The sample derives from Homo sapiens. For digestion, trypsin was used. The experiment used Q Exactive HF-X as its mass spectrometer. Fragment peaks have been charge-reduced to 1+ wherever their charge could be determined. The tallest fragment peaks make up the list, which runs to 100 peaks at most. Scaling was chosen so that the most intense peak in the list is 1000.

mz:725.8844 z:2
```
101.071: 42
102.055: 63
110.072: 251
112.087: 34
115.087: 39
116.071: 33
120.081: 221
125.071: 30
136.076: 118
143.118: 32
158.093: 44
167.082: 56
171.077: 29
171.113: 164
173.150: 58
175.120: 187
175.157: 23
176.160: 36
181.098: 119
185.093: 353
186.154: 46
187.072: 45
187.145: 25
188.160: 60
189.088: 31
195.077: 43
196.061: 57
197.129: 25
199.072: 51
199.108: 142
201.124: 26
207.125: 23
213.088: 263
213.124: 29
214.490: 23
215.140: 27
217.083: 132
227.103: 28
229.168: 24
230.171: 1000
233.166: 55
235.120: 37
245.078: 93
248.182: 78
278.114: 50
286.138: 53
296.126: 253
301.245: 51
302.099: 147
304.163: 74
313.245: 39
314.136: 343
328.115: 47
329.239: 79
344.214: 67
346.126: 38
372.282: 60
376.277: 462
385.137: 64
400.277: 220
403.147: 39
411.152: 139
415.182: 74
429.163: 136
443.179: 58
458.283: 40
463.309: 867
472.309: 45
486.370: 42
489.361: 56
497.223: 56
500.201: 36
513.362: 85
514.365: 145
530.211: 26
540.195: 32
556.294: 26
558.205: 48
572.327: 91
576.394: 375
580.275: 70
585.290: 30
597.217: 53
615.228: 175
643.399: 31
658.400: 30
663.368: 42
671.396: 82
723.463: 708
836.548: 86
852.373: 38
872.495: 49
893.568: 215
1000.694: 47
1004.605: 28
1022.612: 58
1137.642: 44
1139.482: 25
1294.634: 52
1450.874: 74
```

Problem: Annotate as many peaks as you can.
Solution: 376.277 is y1 | 463.309 is y2 | 576.394 is y3 | 723.463 is y4 | 836.548 is y5 | 893.568 is y6 | 1022.612 is y7 | 1137.642 is y8 | 213.088 is b2 | 314.136 is b3 | 429.163 is b4 | 558.205 is b5 | 615.228 is b6 | 1004.605 is y7-H2O | 195.077 is b2-H2O | 296.126 is b3-H2O | 411.152 is b4-H2O | 540.195 is b5-H2O | 597.217 is b6-H2O | 185.093 is a2 | 286.138 is a3 | 530.211 is a5 | 143.118 is internal GI-CO | 171.113 is internal GI | 181.098 is internal PT-H2O | 187.072 is internal EG | 189.088 is internal TD-CO | 199.072 is internal TD-H2O | 199.108 is internal PT | 201.124 is internal IS | 217.083 is internal TD | 245.078 is internal DE | 302.099 is internal DEG | 328.115 is internal TDE-H2O | 346.126 is internal TDE | 403.147 is internal TDEG | 415.182 is internal DEGI | 443.179 is internal PTDE | 500.201 is internal PTDEG | 102.055 is imm E | 120.081 is imm F | 230.171 is tag ion

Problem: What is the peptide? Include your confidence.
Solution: DPTDEGIFISK[TMT6plex]
Match probability: 99%
Also possible: none found

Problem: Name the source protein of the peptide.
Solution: Protein scribble homolog (SCRIB, Q14160), residues 1128 to 1138.

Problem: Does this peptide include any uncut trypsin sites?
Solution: None.

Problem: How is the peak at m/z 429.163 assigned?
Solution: At m/z 429.163: b4, corresponding to the first 4 residues (DPTD), charge 1+.